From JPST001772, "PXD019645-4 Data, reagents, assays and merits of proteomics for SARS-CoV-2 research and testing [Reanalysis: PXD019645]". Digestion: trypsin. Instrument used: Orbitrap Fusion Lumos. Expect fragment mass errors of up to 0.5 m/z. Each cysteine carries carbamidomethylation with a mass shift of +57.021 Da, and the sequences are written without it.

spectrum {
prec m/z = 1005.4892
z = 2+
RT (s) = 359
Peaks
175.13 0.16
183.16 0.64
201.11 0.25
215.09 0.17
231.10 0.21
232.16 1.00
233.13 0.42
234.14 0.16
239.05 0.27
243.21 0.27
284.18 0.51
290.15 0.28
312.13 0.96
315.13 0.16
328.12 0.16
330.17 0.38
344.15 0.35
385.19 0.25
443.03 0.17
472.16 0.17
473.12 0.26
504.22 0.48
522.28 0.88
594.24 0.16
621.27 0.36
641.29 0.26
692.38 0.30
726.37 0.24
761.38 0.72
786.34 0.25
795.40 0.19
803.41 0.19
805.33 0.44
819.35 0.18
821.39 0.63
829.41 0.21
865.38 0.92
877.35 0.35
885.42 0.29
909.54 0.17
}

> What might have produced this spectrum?
VTELECVSSQANAVHTHK
Reliability: 99%

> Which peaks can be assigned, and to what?
312.13: b3-H2O, 522.28: y4, 183.16: b2-H2O, 284.18: y2, 504.22: y4-H2O, 330.17: b3, 621.27: y5, 877.35: y8, 692.38: y6, 201.11: b2, 385.19: y3, 803.41: a7

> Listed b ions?
b2 and b3.